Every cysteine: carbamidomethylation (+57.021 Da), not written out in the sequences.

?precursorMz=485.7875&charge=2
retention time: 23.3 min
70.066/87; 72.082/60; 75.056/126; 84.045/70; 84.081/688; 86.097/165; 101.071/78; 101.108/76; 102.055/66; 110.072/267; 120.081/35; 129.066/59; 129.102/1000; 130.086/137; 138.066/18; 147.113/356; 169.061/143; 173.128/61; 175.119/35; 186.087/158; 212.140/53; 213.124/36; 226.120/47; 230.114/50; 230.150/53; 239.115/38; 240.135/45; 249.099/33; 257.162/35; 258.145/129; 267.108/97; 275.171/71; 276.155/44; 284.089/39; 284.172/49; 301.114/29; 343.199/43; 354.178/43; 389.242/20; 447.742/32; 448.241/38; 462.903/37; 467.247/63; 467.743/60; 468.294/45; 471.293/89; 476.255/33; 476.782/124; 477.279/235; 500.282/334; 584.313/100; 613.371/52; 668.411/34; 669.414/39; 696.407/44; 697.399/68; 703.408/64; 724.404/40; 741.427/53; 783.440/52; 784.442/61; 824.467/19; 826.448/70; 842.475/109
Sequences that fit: {"KTQLPQQK": "99%"}
Modifications: none; Bond coverage: 6 of 7; Protein match: Tripartite motif-containing protein 72 (TRIM72, Q6ZMU5); Protein positions: 130-137; Species: Homo sapiens; Observed mass: 969.560 Da; Stretches of unproven order: P5-Q6
Assignments:
y1: 147.113
y2: 275.171
y4: 500.282
y5: 613.371
y6: 741.427
y7: 842.475
b2: 230.150
b4: 471.293
b6: 696.407
b7: 824.467
y1-H2O: 129.102
y1-NH3: 130.086
y2-H2O: 257.162
y2-NH3: 258.145
y6-NH3: 724.404
b2-H2O: 212.140
b2-NH3: 213.124
a1: 101.108
a6: 668.411
p-H2O²⁺: 476.782
p-NH3²⁺: 477.279
int TQL: 343.199
int PQQ: 354.178
imm. P: 70.066
imm. Q-NH3: 84.045
imm. K-NH3: 84.081
imm. L/I: 86.097
imm. Q: 101.071

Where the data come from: Origin (species): Homo sapiens. Experimental condition: strain: HEK293T; material: TRIM72-bound microvesicle fraction (size exclusion chromatography); genotype: overexpression of 2xStrep-tagged human TRIM72; time: 48 h after transfection; extract: streptactin affinity purification and size exclusion fraction, FASP digest. Digestion was done with trypsin. Mass spectrometer Q Exactive, fragmentation HCD.